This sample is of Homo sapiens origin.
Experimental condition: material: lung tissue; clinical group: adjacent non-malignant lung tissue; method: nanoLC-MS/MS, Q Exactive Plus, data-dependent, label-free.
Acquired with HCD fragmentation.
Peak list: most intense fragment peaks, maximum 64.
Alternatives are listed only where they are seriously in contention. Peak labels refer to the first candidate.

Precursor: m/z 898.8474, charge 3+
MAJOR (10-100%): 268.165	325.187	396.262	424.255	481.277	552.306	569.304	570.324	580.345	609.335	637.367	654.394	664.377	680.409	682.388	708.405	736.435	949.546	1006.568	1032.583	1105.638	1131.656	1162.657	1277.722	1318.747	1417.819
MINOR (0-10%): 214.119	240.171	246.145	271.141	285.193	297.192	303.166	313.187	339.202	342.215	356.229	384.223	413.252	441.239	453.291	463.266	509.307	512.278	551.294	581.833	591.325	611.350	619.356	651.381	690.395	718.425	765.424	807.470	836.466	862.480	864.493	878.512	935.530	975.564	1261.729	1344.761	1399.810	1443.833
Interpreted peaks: y3 +VGA = 246.145 | y4 +G = 303.166 | y7 +PGL = 570.324 | y16 = 1277.722 | b3 +AAA = 214.119 | b4 +G = 271.141 | b5 +L = 384.223 | b7 +GA = 512.278 | b8 +G = 569.304 | b9 +I = 682.388 | b11 +PG = 836.466 | b12 +L = 949.546 | b13 +G = 1006.568 | b14 +V = 1105.638 | b15 +G = 1162.657 | b16 +V = 1261.729 | b17 +G = 1318.747 | b18 +V = 1417.819 | b8-H2O = 551.294 | b9-H2O = 664.377 | b18-H2O = 1399.810 | a5 = 356.229 | a9 = 654.394 | int(GIP) = 268.165 | int(AAGL) = 313.187 | int(GIPG) = 325.187 | int(AGIP) = 339.202 | int(PGLGV) = 424.255 | int(PGLGVG) = 481.277
Candidates:
#1 AAAGLGAGIPGLGVGVGVPGLGVGAGVPGLGVGA (prob. 0.99)
Theoretical neutral mass: 2693.5228 Da; Bonds covered: 17 of 33; Order taken from the database: G6-A7, P10-G11, P19-V27, P28-L30, V32-A34